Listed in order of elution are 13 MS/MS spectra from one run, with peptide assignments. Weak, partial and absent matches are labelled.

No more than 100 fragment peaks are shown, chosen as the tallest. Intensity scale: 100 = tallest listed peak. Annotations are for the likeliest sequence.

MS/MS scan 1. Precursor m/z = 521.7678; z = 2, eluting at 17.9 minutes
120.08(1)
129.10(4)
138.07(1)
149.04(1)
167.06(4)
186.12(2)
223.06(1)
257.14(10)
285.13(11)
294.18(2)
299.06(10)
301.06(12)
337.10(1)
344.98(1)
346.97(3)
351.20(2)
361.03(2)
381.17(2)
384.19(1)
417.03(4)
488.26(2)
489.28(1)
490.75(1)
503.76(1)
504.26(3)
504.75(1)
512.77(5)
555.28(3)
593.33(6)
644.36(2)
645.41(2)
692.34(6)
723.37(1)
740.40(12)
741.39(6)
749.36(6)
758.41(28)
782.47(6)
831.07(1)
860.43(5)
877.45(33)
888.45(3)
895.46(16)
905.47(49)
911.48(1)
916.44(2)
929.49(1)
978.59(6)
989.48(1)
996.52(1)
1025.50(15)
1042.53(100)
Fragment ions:
* 186.12 = internal GK
* 257.14 = a2
* 285.13 = b2
* 294.18 = y2
* 351.20 = y3
* 381.17 = b3-H2O
* 488.26 = y4
* 512.77 = p-H2O(2+)
* 555.28 = b4
* 644.36 = y5
* 692.34 = b5
* 749.36 = b6
* 758.41 = y6
* 860.43 = b7-NH3
* 877.45 = b7
* 888.45 = y7-NH3
* 905.47 = y7
* 1042.53 = p
Candidate peptides:
- HFNRHGKF	very likely, 90%
Mods: none; Bond coverage: 7 of 7; Protein match: Large ribosomal subunit protein mL51 (MRPL51, Q4U2R6)

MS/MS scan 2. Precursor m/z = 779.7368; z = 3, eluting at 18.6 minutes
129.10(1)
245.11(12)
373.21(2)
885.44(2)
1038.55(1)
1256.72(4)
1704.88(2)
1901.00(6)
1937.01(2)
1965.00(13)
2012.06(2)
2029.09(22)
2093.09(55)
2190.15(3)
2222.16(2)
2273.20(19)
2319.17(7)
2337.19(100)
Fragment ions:
* 245.11 = y2
* 373.21 = y3
* 1704.88 = b14-CH4SO
* 1901.00 = b16-CH4SO
* 1937.01 = a16
* 1965.00 = b16
* 2029.09 = b17-CH4SO
* 2093.09 = b17
* 2190.15 = b18
* 2222.16 = y18
* 2337.19 = p
Candidate peptides:
- DEHTRRELAKM(+15.99)KQEPVKPE	toss-up, 60%
- KPEQETTPRHKQEFLDKPE	long shot, 10%
Different peptides fit this precursor.

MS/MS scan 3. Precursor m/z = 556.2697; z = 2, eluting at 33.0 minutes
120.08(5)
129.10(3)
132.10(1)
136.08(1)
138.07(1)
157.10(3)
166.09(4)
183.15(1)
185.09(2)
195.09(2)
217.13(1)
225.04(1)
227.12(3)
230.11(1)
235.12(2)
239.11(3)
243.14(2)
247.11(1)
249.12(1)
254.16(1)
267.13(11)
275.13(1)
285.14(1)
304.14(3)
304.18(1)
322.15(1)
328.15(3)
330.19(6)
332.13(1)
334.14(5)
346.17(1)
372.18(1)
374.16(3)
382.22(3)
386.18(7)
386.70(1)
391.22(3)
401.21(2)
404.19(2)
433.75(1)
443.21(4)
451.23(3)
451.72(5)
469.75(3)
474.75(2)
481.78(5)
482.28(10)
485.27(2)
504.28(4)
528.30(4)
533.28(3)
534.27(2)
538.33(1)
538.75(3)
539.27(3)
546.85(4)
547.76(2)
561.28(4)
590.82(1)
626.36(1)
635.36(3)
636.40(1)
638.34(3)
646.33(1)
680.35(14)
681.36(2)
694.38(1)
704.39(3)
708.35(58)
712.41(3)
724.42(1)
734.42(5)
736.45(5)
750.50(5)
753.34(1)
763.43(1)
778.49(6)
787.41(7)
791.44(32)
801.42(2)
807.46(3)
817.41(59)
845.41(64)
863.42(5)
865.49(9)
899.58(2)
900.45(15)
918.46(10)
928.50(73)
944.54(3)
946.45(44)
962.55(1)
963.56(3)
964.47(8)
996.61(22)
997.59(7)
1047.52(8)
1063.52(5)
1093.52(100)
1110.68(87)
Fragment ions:
* 120.08 = immonium F
* 136.08 = immonium Y
* 157.10 = a2
* 166.09 = y1
* 185.09 = b2
* 249.12 = y2-H2O
* 267.13 = y2
* 346.17 = b6-NH3(2+)
* 386.18 = y6(2+)
* 404.19 = y3
* 547.76 = p-NH3(2+)
* 561.28 = b5
* 680.35 = a6
* 708.35 = b6
* 753.34 = y6-H2O
* 817.41 = a7
* 845.41 = b7
* 918.46 = a8
* 946.45 = b8
Candidate peptides:
- SPRGYFHTF	very likely, 90%
Mods: none; Bond coverage: 6 of 8; Protein match: Actin nucleation-promoting factor WASL (WASL, O00401)

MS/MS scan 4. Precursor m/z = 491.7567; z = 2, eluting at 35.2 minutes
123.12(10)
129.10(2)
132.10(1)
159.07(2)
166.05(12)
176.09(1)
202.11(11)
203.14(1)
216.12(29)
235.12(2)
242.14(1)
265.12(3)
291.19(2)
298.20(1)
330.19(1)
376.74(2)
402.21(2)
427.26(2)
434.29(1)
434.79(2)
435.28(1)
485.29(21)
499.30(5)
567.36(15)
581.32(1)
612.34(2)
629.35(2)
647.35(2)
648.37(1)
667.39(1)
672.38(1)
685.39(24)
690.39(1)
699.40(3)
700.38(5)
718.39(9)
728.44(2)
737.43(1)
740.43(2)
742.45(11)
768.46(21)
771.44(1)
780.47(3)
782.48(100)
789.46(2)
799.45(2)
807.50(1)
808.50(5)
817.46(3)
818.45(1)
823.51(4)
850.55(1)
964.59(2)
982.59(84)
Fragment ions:
* 166.05 = y1
* 235.12 = b2
* 265.12 = y2
* 330.19 = b3-H2O
* 629.35 = b6-H2O
* 647.35 = b6
* 690.39 = a7
* 700.38 = b7-H2O
* 718.39 = b7
* 789.46 = a8
* 799.45 = b8-H2O
* 817.46 = b8
Candidate peptides:
- HPIEGLAVM(+15.99)	likely, 80%

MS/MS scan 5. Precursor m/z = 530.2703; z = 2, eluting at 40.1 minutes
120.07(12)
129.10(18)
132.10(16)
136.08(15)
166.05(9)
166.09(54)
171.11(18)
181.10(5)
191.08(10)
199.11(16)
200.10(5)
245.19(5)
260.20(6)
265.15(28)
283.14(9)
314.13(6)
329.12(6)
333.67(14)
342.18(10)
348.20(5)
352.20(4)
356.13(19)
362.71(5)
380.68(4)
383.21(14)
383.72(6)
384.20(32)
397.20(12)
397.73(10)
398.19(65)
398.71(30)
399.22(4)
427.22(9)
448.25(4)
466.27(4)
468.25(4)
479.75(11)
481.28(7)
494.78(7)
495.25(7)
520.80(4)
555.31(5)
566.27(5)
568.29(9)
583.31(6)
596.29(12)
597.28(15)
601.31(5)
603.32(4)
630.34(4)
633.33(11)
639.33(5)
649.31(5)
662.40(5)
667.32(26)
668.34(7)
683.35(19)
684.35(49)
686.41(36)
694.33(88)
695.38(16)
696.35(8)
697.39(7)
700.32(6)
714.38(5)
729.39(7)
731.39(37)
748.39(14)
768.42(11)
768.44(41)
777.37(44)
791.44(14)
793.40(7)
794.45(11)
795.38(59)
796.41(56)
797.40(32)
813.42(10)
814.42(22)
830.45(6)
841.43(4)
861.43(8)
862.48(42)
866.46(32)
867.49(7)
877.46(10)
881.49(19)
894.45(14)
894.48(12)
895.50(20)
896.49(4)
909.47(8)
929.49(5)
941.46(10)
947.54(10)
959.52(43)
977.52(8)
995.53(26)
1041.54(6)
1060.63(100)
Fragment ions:
* 166.09 = y1
* 171.11 = a2
* 181.10 = b2-H2O
* 199.11 = b2
* 265.15 = y2
* 398.19 = b7(2+)
* 479.75 = y8(2+)
* 568.29 = a5
* 596.29 = b5
* 601.31 = y5
* 603.32 = b6-CH4SO
* 639.33 = a6
* 649.31 = b6-H2O
* 667.32 = b6
* 694.33 = internal PM(+15.99)LHAQ
* 731.39 = b7-CH4SO
* 777.37 = b7-H2O
* 795.38 = b7
* 830.45 = b8-CH4SO
* 861.43 = y7
* 866.46 = a8
* 894.45 = b8
* 894.48 = y8-CH4SO
* 941.46 = y8-NH3
Candidate peptides:
- TPM(+15.99)LHAQVF	near certain, 99%
Mods: oxidation on M3; Bond coverage: 7 of 8; Protein match: tRNA-dihydrouridine(16/17) synthase [NAD(P)(+)]-like (DUS1L, Q6P1R4)

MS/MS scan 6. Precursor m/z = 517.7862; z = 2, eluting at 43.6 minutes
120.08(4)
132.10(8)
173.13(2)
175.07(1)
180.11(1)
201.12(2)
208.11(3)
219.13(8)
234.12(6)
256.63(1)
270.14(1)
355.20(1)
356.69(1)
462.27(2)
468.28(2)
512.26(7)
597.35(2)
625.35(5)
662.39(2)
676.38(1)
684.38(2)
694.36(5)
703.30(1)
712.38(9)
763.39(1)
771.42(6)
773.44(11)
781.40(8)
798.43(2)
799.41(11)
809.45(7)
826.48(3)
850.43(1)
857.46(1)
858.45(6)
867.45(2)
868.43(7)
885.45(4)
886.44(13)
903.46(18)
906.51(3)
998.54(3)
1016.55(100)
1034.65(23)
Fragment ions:
* 132.10 = y1
* 201.12 = y2-H2O
* 208.11 = b2-H2O
* 219.13 = y2
* 256.63 = b4-NH3(2+)
* 356.69 = b6-NH3(2+)
* 512.26 = b4-NH3
* 625.35 = b5-NH3
* 662.39 = y6
* 712.38 = b6-NH3
* 798.43 = b7-H2O
* 799.41 = b7-NH3
* 809.45 = y7
* 885.45 = b8-H2O
* 886.44 = b8-NH3
* 903.46 = b8
* 906.51 = y8
Candidate peptides:
- QPFRLSSSL	near certain, 99%
Mods: none; Bond coverage: 5 of 8; Protein match: Dual specificity protein phosphatase CDC14A (CDC14A, Q9UNH5)

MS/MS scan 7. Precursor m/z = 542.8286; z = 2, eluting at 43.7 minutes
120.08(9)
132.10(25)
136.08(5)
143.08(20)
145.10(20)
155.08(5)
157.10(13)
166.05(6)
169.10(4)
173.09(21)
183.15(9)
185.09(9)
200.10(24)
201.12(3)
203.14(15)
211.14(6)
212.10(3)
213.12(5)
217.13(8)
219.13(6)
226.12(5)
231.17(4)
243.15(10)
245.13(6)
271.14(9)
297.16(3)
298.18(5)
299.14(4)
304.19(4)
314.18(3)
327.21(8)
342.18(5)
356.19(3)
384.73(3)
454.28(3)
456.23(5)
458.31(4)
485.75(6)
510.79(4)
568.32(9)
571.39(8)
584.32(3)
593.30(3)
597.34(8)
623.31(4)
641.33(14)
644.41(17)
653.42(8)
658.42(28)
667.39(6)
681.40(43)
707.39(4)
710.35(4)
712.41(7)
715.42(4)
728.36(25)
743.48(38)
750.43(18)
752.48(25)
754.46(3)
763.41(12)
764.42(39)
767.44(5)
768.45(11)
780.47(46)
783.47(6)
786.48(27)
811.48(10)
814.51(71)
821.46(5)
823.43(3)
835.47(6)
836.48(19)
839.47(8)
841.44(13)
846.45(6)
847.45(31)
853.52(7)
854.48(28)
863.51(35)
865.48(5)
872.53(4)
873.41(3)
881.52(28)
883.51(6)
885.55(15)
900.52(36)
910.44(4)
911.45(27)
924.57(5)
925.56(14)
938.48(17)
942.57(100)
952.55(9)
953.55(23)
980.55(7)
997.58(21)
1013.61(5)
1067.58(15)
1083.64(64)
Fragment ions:
* 132.10 = y1
* 143.08 = b2
* 200.10 = b3
* 231.17 = y2
* 243.15 = a4
* 271.14 = b4
* 314.18 = a5
* 342.18 = b5
* 597.34 = b7
* 644.41 = y6
* 743.48 = y7
* 750.43 = b9-NH3
* 814.51 = y8
* 836.48 = b10-H2O
* 854.48 = b10
* 885.55 = y9
* 924.57 = y10-H2O
* 925.56 = a11
* 942.57 = y10
* 953.55 = b11
* 1013.61 = y11
Candidate peptides:
- AAGAAVRIGSVL	near certain, 99%
Mods: none; Bond coverage: 9 of 11; Protein match: RNA polymerase II subunit A C-terminal domain phosphatase (CTDP1, Q9Y5B0)

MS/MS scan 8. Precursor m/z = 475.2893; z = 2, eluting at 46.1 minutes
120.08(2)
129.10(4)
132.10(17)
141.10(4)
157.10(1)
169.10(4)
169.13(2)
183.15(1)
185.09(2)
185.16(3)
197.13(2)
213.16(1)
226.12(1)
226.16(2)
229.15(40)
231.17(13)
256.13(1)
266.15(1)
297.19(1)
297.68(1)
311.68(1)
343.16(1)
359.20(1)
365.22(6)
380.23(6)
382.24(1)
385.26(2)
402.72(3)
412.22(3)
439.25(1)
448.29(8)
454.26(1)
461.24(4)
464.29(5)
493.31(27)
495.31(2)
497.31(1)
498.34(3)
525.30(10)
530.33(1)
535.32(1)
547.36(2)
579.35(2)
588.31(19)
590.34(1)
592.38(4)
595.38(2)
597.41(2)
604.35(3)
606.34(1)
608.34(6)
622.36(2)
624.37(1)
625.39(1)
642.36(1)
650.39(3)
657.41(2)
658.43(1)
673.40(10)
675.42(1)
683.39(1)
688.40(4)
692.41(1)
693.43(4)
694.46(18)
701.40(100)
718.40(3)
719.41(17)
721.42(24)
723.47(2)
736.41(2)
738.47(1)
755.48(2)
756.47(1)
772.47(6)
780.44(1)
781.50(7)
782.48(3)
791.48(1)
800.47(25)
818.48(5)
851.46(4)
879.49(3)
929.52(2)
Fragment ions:
* 132.10 = y1
* 141.10 = a2
* 169.10 = b2
* 229.15 = y2
* 297.19 = b3
* 311.68 = b6(2+)
* 382.24 = y7-H2O(2+)
* 412.22 = b4
* 454.26 = internal PKDI
* 497.31 = a5
* 525.30 = b5
* 604.35 = b6-H2O
* 622.36 = b6
* 650.39 = internal PKDIPV
* 693.43 = a7
* 721.42 = b7
* 800.47 = b8-H2O
* 818.48 = b8
Candidate peptides:
- APKDIPVPL	very likely, 95%
Mods: none; Bond coverage: 7 of 8; Protein match: Genetic suppressor element 1 (GSE1, Q14687)

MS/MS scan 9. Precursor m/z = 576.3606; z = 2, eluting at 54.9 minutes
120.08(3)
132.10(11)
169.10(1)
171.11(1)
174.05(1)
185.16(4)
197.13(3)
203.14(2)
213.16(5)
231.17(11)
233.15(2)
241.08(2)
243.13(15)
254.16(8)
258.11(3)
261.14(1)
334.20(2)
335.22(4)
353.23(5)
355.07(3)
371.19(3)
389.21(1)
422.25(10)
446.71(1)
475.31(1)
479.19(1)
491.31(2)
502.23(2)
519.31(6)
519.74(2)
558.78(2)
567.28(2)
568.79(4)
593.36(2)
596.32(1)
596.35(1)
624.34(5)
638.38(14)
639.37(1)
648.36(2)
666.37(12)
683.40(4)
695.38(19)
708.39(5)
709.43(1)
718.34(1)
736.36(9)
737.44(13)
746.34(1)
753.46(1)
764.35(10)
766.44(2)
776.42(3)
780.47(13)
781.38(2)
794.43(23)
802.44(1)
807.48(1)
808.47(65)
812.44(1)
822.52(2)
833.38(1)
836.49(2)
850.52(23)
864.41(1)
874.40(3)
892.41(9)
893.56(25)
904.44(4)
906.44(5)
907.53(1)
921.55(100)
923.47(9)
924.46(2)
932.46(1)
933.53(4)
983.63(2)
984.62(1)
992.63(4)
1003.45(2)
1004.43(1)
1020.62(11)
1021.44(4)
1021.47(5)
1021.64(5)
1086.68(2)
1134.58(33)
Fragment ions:
* 132.10 = y1
* 169.10 = b2
* 213.16 = y2-H2O
* 231.17 = y2
* 596.32 = b6
* 624.34 = internal PAAREV
* 695.38 = b7
* 780.47 = a8
* 808.47 = b8
* 893.56 = a9
* 921.55 = b9
* 983.63 = y9
* 992.63 = a10
* 1020.62 = b10
Candidate peptides:
- APAAREVILVL	very likely, 95%
Mods: none; Bond coverage: 6 of 10; Protein match: TBC1 domain family member 4 (TBC1D4, O60343)

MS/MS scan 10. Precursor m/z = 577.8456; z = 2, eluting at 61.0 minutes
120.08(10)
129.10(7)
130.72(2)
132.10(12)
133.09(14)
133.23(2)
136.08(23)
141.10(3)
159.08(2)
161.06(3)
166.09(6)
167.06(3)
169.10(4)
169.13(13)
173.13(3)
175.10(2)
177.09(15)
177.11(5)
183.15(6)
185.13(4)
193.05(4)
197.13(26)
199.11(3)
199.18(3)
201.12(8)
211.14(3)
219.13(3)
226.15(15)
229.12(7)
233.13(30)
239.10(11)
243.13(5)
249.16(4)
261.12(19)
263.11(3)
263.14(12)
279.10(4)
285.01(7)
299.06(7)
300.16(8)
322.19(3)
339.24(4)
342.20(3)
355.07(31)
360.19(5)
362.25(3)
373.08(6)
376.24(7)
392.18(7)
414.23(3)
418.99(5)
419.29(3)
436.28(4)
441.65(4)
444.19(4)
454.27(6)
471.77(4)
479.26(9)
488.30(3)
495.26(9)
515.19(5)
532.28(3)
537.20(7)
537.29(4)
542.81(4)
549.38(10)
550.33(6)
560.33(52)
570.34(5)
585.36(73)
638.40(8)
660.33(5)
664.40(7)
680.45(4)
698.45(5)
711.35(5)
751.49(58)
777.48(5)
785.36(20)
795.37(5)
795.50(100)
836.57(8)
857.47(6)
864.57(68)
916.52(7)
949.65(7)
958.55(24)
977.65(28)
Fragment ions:
* 132.10 = y1
* 136.08 = immonium Y
* 169.13 = a2
* 197.13 = b2
* 229.12 = y2-H2O
* 339.24 = internal LPK
* 342.20 = y3-H2O
* 360.19 = b3
* 454.27 = internal PKID
* 488.30 = y4
* 549.38 = internal PLPKI
* 585.36 = y5
* 698.45 = y6
* 777.48 = y7-H2O
* 795.50 = y7
* 958.55 = y8
Candidate peptides:
- VPYPLPKIDL	near certain, 98%
Mods: none; Bond coverage: 6 of 9

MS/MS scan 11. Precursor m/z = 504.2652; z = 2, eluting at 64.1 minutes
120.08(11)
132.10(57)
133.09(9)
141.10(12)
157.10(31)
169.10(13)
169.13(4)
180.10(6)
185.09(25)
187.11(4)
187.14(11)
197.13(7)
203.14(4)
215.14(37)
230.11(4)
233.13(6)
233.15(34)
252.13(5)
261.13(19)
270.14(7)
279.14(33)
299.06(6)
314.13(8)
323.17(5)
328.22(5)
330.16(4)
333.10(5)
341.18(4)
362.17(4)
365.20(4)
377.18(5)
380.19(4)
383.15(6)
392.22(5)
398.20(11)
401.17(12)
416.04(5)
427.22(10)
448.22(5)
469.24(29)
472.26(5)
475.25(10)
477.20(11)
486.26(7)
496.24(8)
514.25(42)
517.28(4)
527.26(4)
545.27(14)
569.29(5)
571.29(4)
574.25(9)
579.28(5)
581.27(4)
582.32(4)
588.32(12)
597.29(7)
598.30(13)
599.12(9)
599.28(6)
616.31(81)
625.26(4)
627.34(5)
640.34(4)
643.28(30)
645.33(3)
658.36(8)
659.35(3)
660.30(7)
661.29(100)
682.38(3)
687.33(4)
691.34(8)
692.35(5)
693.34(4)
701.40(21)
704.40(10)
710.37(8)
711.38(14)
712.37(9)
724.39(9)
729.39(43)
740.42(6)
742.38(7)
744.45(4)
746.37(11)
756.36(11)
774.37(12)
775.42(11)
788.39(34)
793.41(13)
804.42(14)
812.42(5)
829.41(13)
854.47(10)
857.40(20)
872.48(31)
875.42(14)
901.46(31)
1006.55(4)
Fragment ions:
* 132.10 = y1
* 141.10 = a2
* 169.10 = b2
* 215.14 = y2-CH4SO
* 252.13 = internal PAT-H2O
* 261.13 = y2-H2O
* 270.14 = internal PAT
* 279.14 = y2
* 323.17 = b4-H2O
* 328.22 = y3-CH4SO
* 341.18 = b4
* 377.18 = internal TQF
* 392.22 = y3
* 398.20 = internal PATQ
* 448.22 = internal ATQF
* 469.24 = b5
* 472.26 = p-CH4SO(2+)
* 545.27 = internal PATQF
* 598.30 = b6-H2O
* 599.28 = b6-NH3
* 616.31 = b6
* 658.36 = internal PATQFI
* 701.40 = a7
* 704.40 = y6-CH4SO
* 711.38 = b7-H2O
* 712.37 = b7-NH3
* 729.39 = b7
* 812.42 = b8-CH4SO
* 872.48 = y8-CH4SO
Candidate peptides:
- APATQFIM(+15.99)L	very likely, 95%
Mods: oxidation on M8; Bond coverage: 6 of 8; Protein match: HMG domain-containing protein 3 (HMGXB3, Q12766)

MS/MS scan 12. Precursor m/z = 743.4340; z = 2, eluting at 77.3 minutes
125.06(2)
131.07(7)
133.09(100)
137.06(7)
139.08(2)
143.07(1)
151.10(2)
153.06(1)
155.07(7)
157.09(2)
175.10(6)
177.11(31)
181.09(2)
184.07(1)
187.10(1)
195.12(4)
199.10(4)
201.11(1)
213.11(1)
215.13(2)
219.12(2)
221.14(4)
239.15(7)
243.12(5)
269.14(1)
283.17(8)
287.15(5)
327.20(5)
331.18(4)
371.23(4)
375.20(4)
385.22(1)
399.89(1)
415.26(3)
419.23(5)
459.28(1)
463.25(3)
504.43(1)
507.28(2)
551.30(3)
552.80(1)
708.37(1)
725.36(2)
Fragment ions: nothing assigned
Candidate peptides: not identified

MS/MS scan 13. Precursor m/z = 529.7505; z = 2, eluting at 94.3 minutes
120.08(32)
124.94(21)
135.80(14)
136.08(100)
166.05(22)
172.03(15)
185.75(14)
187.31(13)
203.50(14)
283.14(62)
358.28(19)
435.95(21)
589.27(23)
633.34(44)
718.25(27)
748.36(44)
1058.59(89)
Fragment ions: nothing assigned
Candidate peptides: unidentified

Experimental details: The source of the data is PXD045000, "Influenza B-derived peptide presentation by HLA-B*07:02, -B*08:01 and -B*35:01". The sample under study is from Homo sapiens. The peptides under study were measured in the absence of a protease digestion step. Analysis was carried out on Q Exactive.